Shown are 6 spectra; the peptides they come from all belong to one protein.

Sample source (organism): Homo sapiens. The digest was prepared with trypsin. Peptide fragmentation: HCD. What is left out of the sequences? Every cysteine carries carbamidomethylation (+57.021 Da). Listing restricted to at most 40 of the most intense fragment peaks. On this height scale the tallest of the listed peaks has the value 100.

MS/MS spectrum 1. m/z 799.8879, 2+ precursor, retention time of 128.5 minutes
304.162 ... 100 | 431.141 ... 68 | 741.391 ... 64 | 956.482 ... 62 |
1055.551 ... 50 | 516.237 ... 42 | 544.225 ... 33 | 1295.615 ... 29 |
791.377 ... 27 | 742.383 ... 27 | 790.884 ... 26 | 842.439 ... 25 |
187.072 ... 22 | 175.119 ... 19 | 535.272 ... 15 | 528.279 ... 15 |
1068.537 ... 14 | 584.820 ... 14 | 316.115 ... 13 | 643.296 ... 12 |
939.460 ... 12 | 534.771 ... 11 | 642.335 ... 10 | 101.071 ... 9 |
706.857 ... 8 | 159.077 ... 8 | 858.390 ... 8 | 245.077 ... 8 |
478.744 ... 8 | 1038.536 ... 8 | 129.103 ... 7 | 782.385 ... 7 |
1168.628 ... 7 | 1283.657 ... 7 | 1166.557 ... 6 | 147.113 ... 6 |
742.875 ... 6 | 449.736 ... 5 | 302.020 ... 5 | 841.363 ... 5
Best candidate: DAEDIVNTPKPDER, firm, 99%
Peak labels:
ion	m/z
a2	159.08
y1	175.12
b2	187.07
internal-ED	245.08
y2	304.16
b3	316.12
b4	431.14
y8^2+	478.74
y4	516.24
y9^2+	528.28
b5	544.23
y10^2+	584.82
y11^2+	642.34
b6	643.30
y12^2+	706.86
y6	741.39
p-H2O^2+	790.88
p-NH3^2+	791.38
b8-NH3	841.36
y7	842.44
b8	858.39
y8-NH3	939.46
y8	956.48
y9	1055.55
y10	1168.63
y11	1283.66
b12	1295.62

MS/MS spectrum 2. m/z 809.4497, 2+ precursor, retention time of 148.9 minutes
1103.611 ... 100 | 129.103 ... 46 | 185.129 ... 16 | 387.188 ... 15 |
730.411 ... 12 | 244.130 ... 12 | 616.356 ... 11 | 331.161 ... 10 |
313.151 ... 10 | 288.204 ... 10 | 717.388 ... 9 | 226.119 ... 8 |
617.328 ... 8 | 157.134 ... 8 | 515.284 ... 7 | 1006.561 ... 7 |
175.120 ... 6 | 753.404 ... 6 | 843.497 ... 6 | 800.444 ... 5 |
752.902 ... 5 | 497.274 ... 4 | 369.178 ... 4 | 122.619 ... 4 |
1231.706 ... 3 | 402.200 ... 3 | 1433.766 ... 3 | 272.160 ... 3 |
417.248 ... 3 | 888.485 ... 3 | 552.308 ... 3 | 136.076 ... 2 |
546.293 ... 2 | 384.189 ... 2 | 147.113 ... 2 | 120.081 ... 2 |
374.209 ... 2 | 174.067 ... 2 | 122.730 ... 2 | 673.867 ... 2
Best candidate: LASDKPYILAEELR, firm, 99%
Peak labels:
ion	m/z
immonium Y	136.08
a2	157.13
y1	175.12
b2	185.13
internal-DK	244.13
b3	272.16
y2	288.20
internal-SDK-H2O	313.15
internal-SDK	331.16
b4-H2O	369.18
internal-PYI	374.21
b4	387.19
internal-ASDK	402.20
y3	417.25
b5-H2O	497.27
b5	515.28
y4	546.29
y9^2+	552.31
y10^2+	616.36
y5	617.33
y11^2+	673.87
y12^2+	717.39
y6	730.41
y13^2+	752.90
y13^2+ 13C	753.40
p-H2O^2+	800.44
y7	843.50
b8	888.49
y8	1006.56
y9	1103.61
y10	1231.71
y12	1433.77

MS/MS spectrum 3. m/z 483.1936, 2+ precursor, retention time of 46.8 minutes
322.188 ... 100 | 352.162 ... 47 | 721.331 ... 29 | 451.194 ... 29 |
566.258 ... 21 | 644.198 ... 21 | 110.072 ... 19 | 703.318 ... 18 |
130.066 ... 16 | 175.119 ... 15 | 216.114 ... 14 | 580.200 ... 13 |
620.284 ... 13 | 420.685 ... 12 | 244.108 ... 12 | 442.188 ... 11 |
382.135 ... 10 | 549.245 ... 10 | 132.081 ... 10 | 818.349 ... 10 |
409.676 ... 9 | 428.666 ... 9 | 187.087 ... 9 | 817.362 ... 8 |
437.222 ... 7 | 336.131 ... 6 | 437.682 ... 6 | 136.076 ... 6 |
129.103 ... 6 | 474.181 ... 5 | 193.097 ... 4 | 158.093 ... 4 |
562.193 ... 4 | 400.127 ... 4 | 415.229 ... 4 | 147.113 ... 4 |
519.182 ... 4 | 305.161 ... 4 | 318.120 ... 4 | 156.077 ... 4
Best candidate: M(+15.99)DHEDFR, firm, 99%
Peak labels:
ion	m/z
immonium H	110.07
y1-NH3	158.09
y1	175.12
y2-NH3	305.16
y2	322.19
b3-CH4SO	336.13
y5^2+	352.16
internal-DHE	382.14
b3	400.13
y6^2+	409.68
p-CH4SO^2+	451.19
y4	566.26
b5-CH4SO	580.20
b5	644.20
y5	703.32
y6	818.35

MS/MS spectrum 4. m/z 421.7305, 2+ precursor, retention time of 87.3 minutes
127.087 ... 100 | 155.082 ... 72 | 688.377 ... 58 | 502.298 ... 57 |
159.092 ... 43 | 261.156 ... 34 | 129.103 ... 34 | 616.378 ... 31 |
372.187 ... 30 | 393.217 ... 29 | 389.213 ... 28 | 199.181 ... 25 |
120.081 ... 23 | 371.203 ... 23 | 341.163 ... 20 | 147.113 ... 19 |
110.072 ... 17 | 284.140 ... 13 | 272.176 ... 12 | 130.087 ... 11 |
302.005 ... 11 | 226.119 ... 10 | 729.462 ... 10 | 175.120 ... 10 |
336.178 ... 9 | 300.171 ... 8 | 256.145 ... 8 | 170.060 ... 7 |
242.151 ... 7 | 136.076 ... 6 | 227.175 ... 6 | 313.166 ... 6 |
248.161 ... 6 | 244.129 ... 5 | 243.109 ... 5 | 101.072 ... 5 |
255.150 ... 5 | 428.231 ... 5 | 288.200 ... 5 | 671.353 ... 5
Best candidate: GPWIQNK, firm, 99%
Peak labels:
ion	m/z
immonium Q	101.07
a2	127.09
y1-H2O	129.10
y1-NH3	130.09
y1	147.11
b2	155.08
immonium W	159.09
internal-IQ	242.15
internal-QN	243.11
y2-NH3	244.13
internal-PW-CO	256.15
y2	261.16
internal-WI-CO	272.18
internal-PW	284.14
internal-WI	300.17
a3	313.17
y5-NH3^2+	336.18
b3	341.16
y3-H2O	371.20
y3-NH3	372.19
y3	389.21
y6^2+	393.22
internal-WIQ	428.23
y4	502.30
y5-NH3	671.35
y5	688.38

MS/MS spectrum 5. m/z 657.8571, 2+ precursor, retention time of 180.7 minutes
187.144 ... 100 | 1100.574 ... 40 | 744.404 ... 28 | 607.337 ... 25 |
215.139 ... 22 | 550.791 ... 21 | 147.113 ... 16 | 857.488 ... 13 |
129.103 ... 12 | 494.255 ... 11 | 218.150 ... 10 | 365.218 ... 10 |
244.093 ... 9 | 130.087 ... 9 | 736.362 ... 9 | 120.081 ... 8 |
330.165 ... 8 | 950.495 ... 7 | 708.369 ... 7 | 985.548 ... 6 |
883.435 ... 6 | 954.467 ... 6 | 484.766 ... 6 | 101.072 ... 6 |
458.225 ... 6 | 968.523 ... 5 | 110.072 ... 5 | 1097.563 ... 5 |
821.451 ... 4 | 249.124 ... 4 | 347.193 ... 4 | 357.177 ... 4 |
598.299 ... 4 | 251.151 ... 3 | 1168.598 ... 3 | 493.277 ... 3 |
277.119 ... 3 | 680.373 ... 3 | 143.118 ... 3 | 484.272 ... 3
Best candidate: TIDQLHLEFAK, firm, 99%
Peak labels:
ion	m/z
immonium Q	101.07
immonium H	110.07
immonium F	120.08
y1-H2O	129.10
y1-NH3	130.09
y1	147.11
a2	187.14
b2	215.14
y2	218.15
internal-DQ	244.09
internal-EF-CO	249.12
internal-LH	251.15
internal-EF	277.12
b3	330.17
internal-IDQ	357.18
y3	365.22
b4	458.23
y8-H2O^2+	484.27
y8-NH3^2+	484.77
y8^2+	493.28
y9^2+	550.79
a6	680.37
b6	708.37
y6	744.40
b7	821.45
y7	857.49
b8	950.50
y8-NH3	968.52
y8	985.55
b9	1097.56
y9	1100.57
b10	1168.60

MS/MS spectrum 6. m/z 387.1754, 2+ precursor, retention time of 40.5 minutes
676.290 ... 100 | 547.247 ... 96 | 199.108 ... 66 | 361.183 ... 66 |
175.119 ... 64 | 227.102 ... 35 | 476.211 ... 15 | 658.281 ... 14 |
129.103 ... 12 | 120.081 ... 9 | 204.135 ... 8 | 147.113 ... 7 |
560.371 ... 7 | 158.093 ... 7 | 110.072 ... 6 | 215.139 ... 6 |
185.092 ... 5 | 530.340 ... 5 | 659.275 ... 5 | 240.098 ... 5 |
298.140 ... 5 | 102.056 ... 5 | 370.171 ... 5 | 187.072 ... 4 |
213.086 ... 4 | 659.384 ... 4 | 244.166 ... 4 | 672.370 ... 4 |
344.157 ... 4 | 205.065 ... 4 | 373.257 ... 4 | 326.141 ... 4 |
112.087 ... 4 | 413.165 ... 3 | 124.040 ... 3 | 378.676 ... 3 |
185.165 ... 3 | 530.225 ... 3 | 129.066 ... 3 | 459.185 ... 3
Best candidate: PEADGER, firm, 99%
Peak labels:
ion	m/z
immonium E	102.06
immonium R-NH3	112.09
y1-NH3	158.09
y1	175.12
internal-AD	187.07
a2	199.11
b2	227.10
b3	298.14
y3-NH3	344.16
y3	361.18
b4	413.17
y4-NH3	459.19
y4	476.21
y5-NH3	530.23
y5	547.25
y6-H2O	658.28
y6	676.29

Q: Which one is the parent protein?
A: Alpha-actinin-2 (ACTN2, P35609).

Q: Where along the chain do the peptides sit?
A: DAEDIVNTPKPDER (230-243), TIDQLHLEFAK (513-523), PEADGER (566-572), GPWIQNK (650-656), MDHEDFR (773-779), LASDKPYILAEELR (838-851).

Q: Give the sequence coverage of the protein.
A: Coverage: 60 of 894 residues, 7%.